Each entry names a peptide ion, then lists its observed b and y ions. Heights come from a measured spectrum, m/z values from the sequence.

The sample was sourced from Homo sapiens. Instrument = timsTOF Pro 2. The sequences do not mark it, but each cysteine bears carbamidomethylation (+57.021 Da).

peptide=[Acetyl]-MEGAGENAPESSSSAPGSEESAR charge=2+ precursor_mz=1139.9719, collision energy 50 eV
360.122	33	b3+
431.159	35	b4+
462.231	18	y4+
488.181	15	b5+
591.273	25	y5+
617.224	14	b6+
731.266	27	b7+
735.327	28	y7+
802.304	38	b8+
832.380	100	y8+
903.417	38	y9+
1028.399	19	b10+
1077.481	18	y11+
1164.513	32	y12+
1251.545	7	y13+
1477.640	16	y15+
1662.720	14	y17+

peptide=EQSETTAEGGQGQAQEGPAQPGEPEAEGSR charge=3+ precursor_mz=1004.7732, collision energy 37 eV
514.736	59	y10++
575.231	47	b5+
578.765	55	y11++
662.810	100	y13++
676.278	35	b6+
745.348	97	y7+
747.316	64	b7+
819.871	58	y16++
876.358	40	b8+
931.412	94	y9+
1028.464	48	y10+
1118.460	12	b11+
1156.523	85	y11+

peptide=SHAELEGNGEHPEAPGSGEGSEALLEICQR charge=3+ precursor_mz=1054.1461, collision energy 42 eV
463.208	36	y3+
576.292	38	y4+
581.250	100	b11++
667.305	28	b6+
705.335	45	y5+
818.419	67	y6+
1069.003	67	y20++
1161.492	25	b11+
1461.700	53	y13+

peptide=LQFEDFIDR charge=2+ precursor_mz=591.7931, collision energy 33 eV
290.146	25	y2+
389.218	19	b3+
403.230	29	y3+
550.298	36	y4+
665.325	45	y5+
794.368	26	y6+
941.436	100	y7+
1069.495	9	y8+

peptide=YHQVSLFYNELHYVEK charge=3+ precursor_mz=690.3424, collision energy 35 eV
301.130	100	b2+
615.289	71	b5+
675.346	52	y5+
766.370	79	b12++
788.430	34	y6+
820.920	71	y13++
875.441	55	b7+
917.473	71	y7+
1031.516	72	y8+
1194.579	79	y9+

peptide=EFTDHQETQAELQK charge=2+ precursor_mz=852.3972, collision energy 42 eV
388.255	50	y3+
517.298	100	y4+
588.335	85	y5+
630.252	56	b5+
716.394	30	y6+
758.310	75	b6+
817.441	80	y7+
887.353	26	b7+
946.484	49	y8+
988.401	58	b8+
1074.543	54	y9+
1187.496	47	b10+
1316.539	35	b11+
1326.628	56	y11+
1557.682	31	b13+

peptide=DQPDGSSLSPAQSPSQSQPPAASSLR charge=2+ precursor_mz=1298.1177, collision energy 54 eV
462.267	43	y4+
701.394	68	y7+
798.447	34	y8+
800.342	100	b8+
887.374	41	b9+
926.505	19	y9+
984.427	18	b10+
1055.464	33	b11+
1270.555	38	b13+
1325.681	30	y13+

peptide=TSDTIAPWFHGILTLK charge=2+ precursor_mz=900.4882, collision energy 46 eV
304.114	81	b3+
361.245	47	y3+
405.162	46	b4+
474.329	42	y4+
518.246	45	b5+
589.283	24	b6+
644.434	36	y6+
781.493	44	y7+
928.561	43	y8+
1114.641	42	y9+
1156.542	39	b10+
1211.693	100	y10+
1213.564	34	b11+
1282.731	52	y11+
1326.648	38	b12+
1395.815	46	y12+
1496.862	17	y13+

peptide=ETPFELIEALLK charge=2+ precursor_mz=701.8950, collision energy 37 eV
231.098	14	b2+
260.197	6	y2+
328.150	9	b3+
373.281	9	y3+
444.318	23	y4+
475.219	2	b4+
573.361	26	y5+
604.261	10	b5+
686.445	53	y6+
717.345	6	b6+
799.529	51	y7+
830.429	6	b7+
928.571	100	y8+
959.472	10	b8+
1075.640	23	y9+
1143.593	4	b10+
1172.693	12	y10+

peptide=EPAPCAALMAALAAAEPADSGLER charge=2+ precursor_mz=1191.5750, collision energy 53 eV
298.140	51	b3+
474.267	34	y4+
561.299	74	y5+
626.260	67	b6+
676.326	78	y6+
697.297	83	b7+
810.381	62	b8+
844.416	53	y8+
941.422	100	b9+
973.458	96	y9+
1012.459	65	b10+
1044.496	93	y10+
1083.496	19	b11+
1115.533	49	y11+
1186.570	78	y12+
1196.580	50	b12+
1299.654	21	y13+
1338.654	7	b14+
1370.691	29	y14+
1441.728	44	y15+
1538.734	62	b16+

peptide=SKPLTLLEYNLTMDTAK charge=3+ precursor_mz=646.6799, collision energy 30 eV
319.198	100	y3+
580.322	94	b10++
640.403	56	b6+
666.313	53	y6+
753.487	52	b7+
779.397	34	y7+
882.529	61	b8+
1045.593	7	b9+
1056.503	89	y9+

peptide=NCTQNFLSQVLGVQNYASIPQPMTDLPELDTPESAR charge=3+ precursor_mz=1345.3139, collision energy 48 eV
504.187	47	b4+
765.298	100	b6+
836.398	47	y15++
878.383	82	b7+
888.442	63	y8+
900.428	31	y16++
948.954	55	y17++
965.415	48	b8+
1005.496	64	y18++
1049.012	31	y19++
1114.537	14	y10+
1192.542	42	b10+
1305.626	29	b11+
1365.158	10	y25++
1461.715	41	b13+
1671.789	38	y15+

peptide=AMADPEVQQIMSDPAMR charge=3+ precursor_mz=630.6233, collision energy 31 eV
377.197	32	y3+
389.149	33	b4+
474.249	100	y4+
588.779	47	y10++
589.276	50	y5+
615.244	36	b6+
676.308	26	y6+
714.313	49	b7+
807.349	28	y7+
842.371	21	b8+
844.393	48	y15++
920.433	62	y8+
970.430	25	b9+
1048.491	37	y9+
1176.550	8	y10+

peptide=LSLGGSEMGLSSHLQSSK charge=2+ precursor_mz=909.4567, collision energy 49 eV
371.229	100	b4+
449.235	73	y4+
515.282	36	b6+
562.320	20	y5+
644.325	57	b7+
699.378	53	y6+
786.410	41	y7+
832.387	55	b9+
873.442	98	y8+
986.527	54	y9+
1043.548	45	y10+
1174.589	43	y11+
1504.706	45	y15+